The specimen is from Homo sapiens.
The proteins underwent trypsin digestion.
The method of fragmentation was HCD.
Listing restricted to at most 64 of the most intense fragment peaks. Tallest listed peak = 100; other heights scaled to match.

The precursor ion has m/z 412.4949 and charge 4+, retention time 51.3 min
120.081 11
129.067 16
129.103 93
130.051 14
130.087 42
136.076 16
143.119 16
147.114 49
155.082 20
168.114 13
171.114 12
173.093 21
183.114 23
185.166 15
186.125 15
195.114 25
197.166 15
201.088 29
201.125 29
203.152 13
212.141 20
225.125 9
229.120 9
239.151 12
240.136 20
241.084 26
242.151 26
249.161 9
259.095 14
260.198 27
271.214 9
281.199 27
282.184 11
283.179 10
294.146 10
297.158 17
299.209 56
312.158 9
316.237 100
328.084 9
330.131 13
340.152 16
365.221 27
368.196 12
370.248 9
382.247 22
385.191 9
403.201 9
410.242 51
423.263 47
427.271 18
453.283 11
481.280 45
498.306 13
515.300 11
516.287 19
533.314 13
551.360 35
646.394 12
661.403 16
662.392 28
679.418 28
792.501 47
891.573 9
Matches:
* KGIQAEEVLQKYLK (99%)
Modified residues: none | Elemental formula: C75H127N19O22 | Theoretical neutral mass: 1645.9403 Da | Precursor error: +6.2 ppm | Share of listed intensity explained: 62% | Bonds covered: 11 of 13 | Precursor neutral mass: 1645.950 Da
Annotation: y1-H2O = 129.103, y1-NH3 = 130.087, immonium Y = 136.076, GI-CO internal = 143.119, y1 = 147.114, b2-H2O = 168.114, GI internal = 171.114, AE-CO internal = 173.093, b2 = 186.125, AE internal = 201.088, EV-CO internal = 201.125, EV internal = 229.120, EE-H2O internal = 241.084, IQ internal = 242.151, EE internal = 259.095, y2 = 260.198, a3 = 271.214, b3-H2O = 281.199, b3-NH3 = 282.184, b3 = 299.209, AEE internal = 330.131, LQK internal = 370.248, b4-NH3 = 410.242, y3 = 423.263, b4 = 427.271, b5-NH3 = 481.280, b5 = 498.306, LQKY internal = 533.314, y4 = 551.360, y5-NH3 = 662.392, y5 = 679.418, y6 = 792.501, y7 = 891.573